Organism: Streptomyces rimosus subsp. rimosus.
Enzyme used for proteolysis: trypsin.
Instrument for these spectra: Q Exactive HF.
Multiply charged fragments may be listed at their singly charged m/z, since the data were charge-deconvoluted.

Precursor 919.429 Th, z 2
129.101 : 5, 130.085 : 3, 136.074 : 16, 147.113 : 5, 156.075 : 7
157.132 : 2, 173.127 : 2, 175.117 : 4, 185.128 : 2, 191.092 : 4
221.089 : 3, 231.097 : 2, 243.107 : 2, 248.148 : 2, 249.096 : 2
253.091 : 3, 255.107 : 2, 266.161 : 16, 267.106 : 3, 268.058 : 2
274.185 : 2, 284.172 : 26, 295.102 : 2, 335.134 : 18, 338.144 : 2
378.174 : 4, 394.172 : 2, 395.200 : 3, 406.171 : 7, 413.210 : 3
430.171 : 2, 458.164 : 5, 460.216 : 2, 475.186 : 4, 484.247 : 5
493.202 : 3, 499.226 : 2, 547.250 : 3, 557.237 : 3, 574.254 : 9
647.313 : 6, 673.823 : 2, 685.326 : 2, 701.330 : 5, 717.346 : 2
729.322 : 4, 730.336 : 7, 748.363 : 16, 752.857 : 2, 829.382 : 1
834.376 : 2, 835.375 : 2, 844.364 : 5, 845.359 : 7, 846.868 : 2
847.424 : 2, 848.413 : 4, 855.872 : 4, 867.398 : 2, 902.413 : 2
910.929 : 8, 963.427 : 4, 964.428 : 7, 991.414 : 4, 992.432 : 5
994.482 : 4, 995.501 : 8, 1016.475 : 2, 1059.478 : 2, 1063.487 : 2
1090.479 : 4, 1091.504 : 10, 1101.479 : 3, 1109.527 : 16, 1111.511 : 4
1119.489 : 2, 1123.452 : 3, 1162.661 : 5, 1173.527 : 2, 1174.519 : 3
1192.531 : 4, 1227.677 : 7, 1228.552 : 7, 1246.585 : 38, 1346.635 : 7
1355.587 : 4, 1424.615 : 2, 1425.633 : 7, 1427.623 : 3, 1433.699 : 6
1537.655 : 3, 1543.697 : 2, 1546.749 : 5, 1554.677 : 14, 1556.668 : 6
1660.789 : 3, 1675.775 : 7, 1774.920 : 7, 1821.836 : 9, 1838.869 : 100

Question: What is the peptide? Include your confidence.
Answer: YGNASVHDFVTYAEHK
Confidence: 99%

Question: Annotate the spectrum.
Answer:
129.10  y1-H2O
130.09  y1-NH3
136.07  immonium Y
147.11  y1
221.09  b2
243.11  internal-GNA
249.10  internal-EH-H2O
253.09  internal-HD
266.16  y2-H2O
267.11  internal-EH
284.17  y2
335.13  b3
338.14  internal-AEH
378.17  a4
395.20  y3-H2O
406.17  b4
413.21  y3
475.19  b5-H2O
484.25  y4
493.20  b5
499.23  internal-VHDF
574.25  b6-H2O
647.31  y5
701.33  a7
729.32  b7
748.36  y6
829.38  y15-NH3(2+)
844.36  b8
847.42  y7
910.93  precursor-NH3(2+)
963.43  a9
991.41  b9
994.48  y8
1090.48  b10
1091.50  y9-H2O
1109.53  y9
1173.53  b11-H2O
1174.52  b11-NH3
1228.55  y10-H2O
1246.59  y10
1425.63  b13
1537.66  b14-NH3
1554.68  b14

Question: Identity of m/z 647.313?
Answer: Peak m/z 647.313 -> y5: the last 5 residues (YAEHK), charge 1+.

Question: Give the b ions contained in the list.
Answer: b2, b3, b4, b5, b7, b8, b9, b10, b13 and b14.

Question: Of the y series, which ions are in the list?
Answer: y1, y2, y3, y4, y5, y6, y7, y8, y9 and y10.